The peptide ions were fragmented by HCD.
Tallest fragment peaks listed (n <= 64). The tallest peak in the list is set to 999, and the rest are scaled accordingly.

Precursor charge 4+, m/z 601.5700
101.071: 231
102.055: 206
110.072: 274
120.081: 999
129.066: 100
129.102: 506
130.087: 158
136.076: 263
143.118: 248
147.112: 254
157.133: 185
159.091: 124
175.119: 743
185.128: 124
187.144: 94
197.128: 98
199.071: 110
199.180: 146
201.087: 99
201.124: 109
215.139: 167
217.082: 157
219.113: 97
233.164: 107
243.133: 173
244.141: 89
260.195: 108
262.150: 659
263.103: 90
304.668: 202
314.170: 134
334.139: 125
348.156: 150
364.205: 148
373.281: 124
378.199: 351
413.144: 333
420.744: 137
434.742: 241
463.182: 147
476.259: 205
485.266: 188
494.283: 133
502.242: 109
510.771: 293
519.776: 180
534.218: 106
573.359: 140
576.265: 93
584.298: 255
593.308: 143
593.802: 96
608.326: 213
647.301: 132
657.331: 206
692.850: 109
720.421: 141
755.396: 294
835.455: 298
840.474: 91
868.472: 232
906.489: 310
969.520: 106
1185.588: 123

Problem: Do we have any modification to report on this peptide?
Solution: No, none.

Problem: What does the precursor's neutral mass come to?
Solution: 2402.251 Da, where the mass equals 4 times (m/z − 1.00728).

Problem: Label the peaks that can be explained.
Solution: 147.11 [y1 +K] | 260.20 [y2 +I] | 373.28 [y3 +L] | 187.14 [y3^2+] | 573.36 [y5 +AE] | 720.42 [y6 +F] | 835.46 [y7 +D] | 906.49 [y8 +A] | 244.14 [b2 +SR] | 494.28 [b4 +HL] | 608.33 [b5 +N] | 304.67 [b5^2+] | 755.40 [b6 +F] | 378.20 [b6^2+] | 868.47 [b7 +L] | 434.74 [b7^2+] | 969.52 [b8 +T] | 485.27 [b8^2+] | 1185.59 [b10 +SE] | 593.31 [b10^2+] | 657.33 [b11^2+ +Q] | 692.85 [b12^2+ +A] | 129.10 [y1-H2O] | 130.09 [y1-NH3] | 476.26 [b8-H2O^2+] | 519.78 [b9-H2O^2+] | 584.30 [b10-H2O^2+] | 157.13 [internal-AL-CO] | 185.13 [internal-AL] | 197.13 [internal-LT-H2O] | 199.07 [internal-SE-H2O] | 201.09 [internal-AE] | 215.14 [internal-LT] | 217.08 [internal-SE] | 219.11 [internal-FA] | 243.13 [internal-EL] | 263.10 [internal-DF] | 314.17 [internal-AEL] | 334.14 [internal-ADF] | 348.16 [internal-FAE] | 463.18 [internal-DFAE] | 101.07 [imm Q] | 102.06 [imm E] | 110.07 [imm H] | 120.08 [imm F]

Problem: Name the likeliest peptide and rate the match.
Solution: SRHLNFLTSEQALADFAELIK
Est. probability: 99%
Lower-ranked matches: none

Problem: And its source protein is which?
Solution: Lysosomal Pro-X carboxypeptidase (PRCP, P42785), residues 139 to 159.

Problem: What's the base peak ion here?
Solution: m/z 120.081 corresponds to imm F, i.e. the immonium ion of phenylalanine.